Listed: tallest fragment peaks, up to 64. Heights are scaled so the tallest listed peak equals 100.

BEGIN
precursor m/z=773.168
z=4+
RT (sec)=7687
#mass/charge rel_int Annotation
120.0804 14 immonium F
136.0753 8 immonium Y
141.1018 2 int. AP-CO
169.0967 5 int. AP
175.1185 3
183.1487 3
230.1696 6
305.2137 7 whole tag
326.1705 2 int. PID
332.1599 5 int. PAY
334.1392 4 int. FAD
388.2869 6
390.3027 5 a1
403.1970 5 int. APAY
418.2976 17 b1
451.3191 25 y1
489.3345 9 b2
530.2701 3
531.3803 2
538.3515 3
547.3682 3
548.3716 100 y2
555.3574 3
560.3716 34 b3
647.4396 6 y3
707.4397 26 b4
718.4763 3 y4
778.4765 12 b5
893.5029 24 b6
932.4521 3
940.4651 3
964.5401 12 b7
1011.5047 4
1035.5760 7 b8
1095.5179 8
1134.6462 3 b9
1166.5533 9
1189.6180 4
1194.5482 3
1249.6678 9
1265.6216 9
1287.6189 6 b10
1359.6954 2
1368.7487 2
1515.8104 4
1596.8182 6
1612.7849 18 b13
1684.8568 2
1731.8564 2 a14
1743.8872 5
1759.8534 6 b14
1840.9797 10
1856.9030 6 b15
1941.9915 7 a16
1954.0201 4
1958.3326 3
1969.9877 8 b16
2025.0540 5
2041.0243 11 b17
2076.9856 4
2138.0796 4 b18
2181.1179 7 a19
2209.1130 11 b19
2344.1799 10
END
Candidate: (tmtpro)-IAAFADAAVDPIDFPLAPAYAVPK(tmtpro) plus a calcium ion in place of two protons (+37.947 Da), site not determined
How sure: good, 90%
Source protein: Acetyl-CoA acetyltransferase, mitochondrial (Acat1, Q8QZT1) | Location: 309-332 | Species: Mus musculus

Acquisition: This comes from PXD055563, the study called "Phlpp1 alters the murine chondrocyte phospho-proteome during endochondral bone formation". Source organism: Mus musculus. Peptides were produced with trypsin as the protease. Which instrument? Orbitrap Fusion Lumos.